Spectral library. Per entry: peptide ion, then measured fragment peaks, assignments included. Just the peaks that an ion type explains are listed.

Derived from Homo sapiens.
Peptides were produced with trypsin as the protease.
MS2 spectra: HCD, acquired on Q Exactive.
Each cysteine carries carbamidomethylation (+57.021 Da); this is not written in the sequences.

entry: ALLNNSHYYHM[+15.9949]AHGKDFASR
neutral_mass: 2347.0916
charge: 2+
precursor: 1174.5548
mz_values: [175.119, 185.129, 262.151, 333.188, 480.256, 595.282, 613.329, 722.393, 723.379, 732.378, 733.368, 750.387, 780.397, 836.390, 868.383, 879.906, 885.458, 896.426, 911.907, 913.450, 917.456, 988.493, 993.947, 1025.951, 1048.518, 1050.493, 1071.530, 1076.514, 1082.492, 1082.996, 1142.551, 1143.052, 1165.543, 1166.044, 1185.578, 1208.589, 1213.574, 1272.588, 1296.611, 1360.612, 1367.642, 1371.654, 1435.652, 1504.712, 1534.717, 1568.693, 1598.708, 1671.780, 1689.823, 1735.787, 1804.852, 1868.855]
intensity_values: [4, 2, 2, 2, 17, 4, 1, 4, 2, 2, 2, 6, 9, 2, 2, 2, 4, 1, 1, 8, 7, 8, 2, 2, 2, 3, 6, 6, 1, 2, 65, 100, 4, 11, 3, 7, 4, 4, 2, 1, 1, 7, 4, 2, 6, 2, 3, 1, 1, 1, 3, 2]
assignment: ["y1", "b2", "y2", "y3", "y4", "y5", "b6", "a7", "y6", "b7-H2O", "b7-NH3", "b7", "y7", "y14-CH4SO^2", "y14^2", "y15-CH4SO^2", "a8", "b8-NH3", "y15^2", "b8", "y8", "y9", "y17-CH4SO^2", "y17^2", "a9", "y18-CH4SO^2", "y10-CH4SO", "b9", "y18^2", "y18^2 isotope", "precursor-CH4SO^2", "precursor-CH4SO^2 isotope", "precursor-H2O^2", "precursor-NH3^2", "a10", "y11-CH4SO", "b10", "y11", "b11-CH4SO", "b11", "b12-CH4SO", "y12-CH4SO", "y12", "b13-CH4SO", "y13-CH4SO", "b13", "y13", "y14-CH4SO", "b15-CH4SO", "y14", "b16-CH4SO", "b16"]
Probability: 0.99

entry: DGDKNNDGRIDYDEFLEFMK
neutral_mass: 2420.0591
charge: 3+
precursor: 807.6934
mz_values: [102.055, 104.053, 120.081, 129.102, 130.086, 136.075, 145.060, 147.113, 173.055, 243.134, 244.129, 260.142, 277.118, 278.153, 288.082, 390.202, 392.145, 398.166, 415.193, 425.221, 442.239, 486.710, 512.208, 513.190, 530.218, 536.252, 543.252, 554.263, 592.254, 600.764, 644.263, 667.347, 682.294, 682.799, 712.000, 731.296, 739.808, 742.260, 750.343, 759.287, 769.349, 795.327, 795.817, 801.688, 802.018, 804.329, 814.416, 831.893, 868.857, 869.354, 877.864, 889.407, 925.893, 934.406, 943.457, 946.428, 989.922, 990.418, 994.937, 998.927, 1003.449, 1058.481, 1067.494, 1072.466, 1200.521, 1221.545, 1336.571, 1607.654]
intensity_values: [9, 18, 79, 100, 30, 7, 5, 52, 9, 8, 7, 6, 6, 49, 7, 7, 4, 7, 4, 44, 5, 7, 6, 4, 9, 5, 7, 18, 4, 15, 8, 10, 5, 5, 16, 5, 19, 6, 4, 21, 27, 5, 9, 8, 28, 31, 9, 49, 9, 15, 36, 8, 7, 16, 13, 23, 5, 12, 7, 32, 52, 13, 7, 7, 4, 16, 7, 4]
assignment: ["immonium E", "immonium M", "immonium F", "y1-H2O", "y1-NH3", "immonium Y", "a2", "y1", "b2", "int LE", "int DK", "y2-H2O", "int EF", "y2", "b3", "int EFL", "int DEF", "b4-H2O", "int GDKN", "y3", "int DGRI", "b9^2", "b5-H2O", "b5-NH3", "b5", "y4-H2O", "b10^2", "y4", "b11-NH3^2", "b11^2", "b6", "y5", "b12^2", "b12^2 isotope", "y17^3", "b13-NH3^2", "b13^2", "b7-NH3", "y18^3", "b7", "y19^3", "b14-H2O^2", "b14-NH3^2", "precursor-H2O^3", "precursor-NH3^3", "b14^2", "y6", "y13^2", "b15-H2O^2", "b15-NH3^2", "b15^2", "y14^2", "b16-NH3^2", "b16^2", "y7", "y15^2", "b17-H2O^2", "b17-NH3^2", "y16-NH3^2", "b17^2", "y16^2", "y8", "y17^2", "b18^2", "b11", "y9", "y10", "b14"]
Probability: 0.99

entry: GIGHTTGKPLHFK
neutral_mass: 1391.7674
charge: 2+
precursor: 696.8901
mz_values: [110.071, 120.080, 129.102, 130.086, 143.118, 147.113, 167.092, 171.112, 195.087, 239.114, 257.139, 276.169, 278.124, 285.134, 294.181, 296.134, 337.197, 348.202, 365.193, 431.238, 438.245, 448.229, 466.240, 495.268, 527.300, 541.297, 549.277, 550.303, 567.287, 574.319, 583.326, 602.830, 611.837, 614.833, 623.836, 641.375, 668.380, 687.883, 734.390, 752.403, 769.470, 826.491, 909.529, 927.538, 944.531, 962.538, 1010.573, 1028.584, 1071.604, 1081.589, 1099.597, 1165.646, 1222.666]
intensity_values: [63, 6, 26, 8, 21, 19, 30, 9, 41, 11, 6, 7, 8, 17, 55, 18, 57, 9, 40, 45, 11, 15, 29, 7, 3, 21, 9, 26, 13, 19, 21, 27, 32, 16, 32, 72, 6, 68, 9, 17, 9, 35, 8, 73, 7, 15, 10, 100, 7, 9, 28, 7, 15]
assignment: ["immonium H", "immonium F", "y1-H2O", "y1-NH3", "a2", "y1", "int GH-CO", "b2", "int GH", "int HT", "int HF-CO", "y2-H2O", "int GHT-H2O", "int HF", "y2", "int GHT", "a4", "int PLH", "b4", "y3", "a5", "b5-H2O", "b5", "int PLHF", "y4-NH3", "b11-H2O^2", "b6-H2O", "b11^2", "b6", "y10-H2O^2", "y10^2", "y11-H2O^2", "y11^2", "b12-H2O^2", "b12^2", "y5", "y12^2", "precursor-H2O^2", "b8-H2O", "b8", "y6", "y7", "y8-H2O", "y8", "b10-H2O", "b10", "y9-H2O", "y9", "a11", "b11-H2O", "b11", "y10", "y11"]
Probability: 0.99